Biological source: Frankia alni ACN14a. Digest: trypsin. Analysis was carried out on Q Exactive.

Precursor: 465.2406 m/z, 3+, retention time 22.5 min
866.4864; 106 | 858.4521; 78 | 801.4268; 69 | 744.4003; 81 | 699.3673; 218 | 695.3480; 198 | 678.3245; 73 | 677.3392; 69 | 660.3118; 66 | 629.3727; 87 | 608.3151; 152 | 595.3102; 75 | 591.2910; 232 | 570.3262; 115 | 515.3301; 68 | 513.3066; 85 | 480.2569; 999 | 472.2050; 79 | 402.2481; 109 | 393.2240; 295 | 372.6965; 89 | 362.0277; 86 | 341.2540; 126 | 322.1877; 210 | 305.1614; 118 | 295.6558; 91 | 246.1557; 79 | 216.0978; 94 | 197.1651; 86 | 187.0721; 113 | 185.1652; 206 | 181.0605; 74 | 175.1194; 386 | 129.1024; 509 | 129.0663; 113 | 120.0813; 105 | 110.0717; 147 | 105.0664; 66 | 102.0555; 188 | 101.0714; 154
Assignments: 175.1194 y1+ +R | 322.1877 y2+ +F | 393.2240 y3+ +A | 480.2569 y4+ +S | 608.3151 y5+ +Q | 695.3480 y6+ +S | 341.2540 b3+ +KVL | 513.3066 b5+ +GD | 570.3262 b6+ +G | 699.3673 b7+ +E | 305.1614 y2-NH3+ | 591.2910 y5-NH3+ | 295.6558 y5-H2O++ | 677.3392 y6-H2O+ | 678.3245 y6-NH3+ | 187.0721 internal-GE | 216.0978 internal-SQ | 101.0714 Imm-Q | 102.0555 Imm-E | 120.0813 Imm-F
Putative peptide: KVLGDGESQSAFR, probability 0.99
Mods: none
Formula: C59H96N18O21
Calculated monoisotopic mass: 1392.6997 Da
Precursor mass error: +0.2 ppm
Intensity explained: 64%
Backbone bonds with an ion: 9 of 12
Protein's organism: Frankia alni
Observed mass: 1392.700 Da
Residues the ladder does not order: K1-L3, G4-D5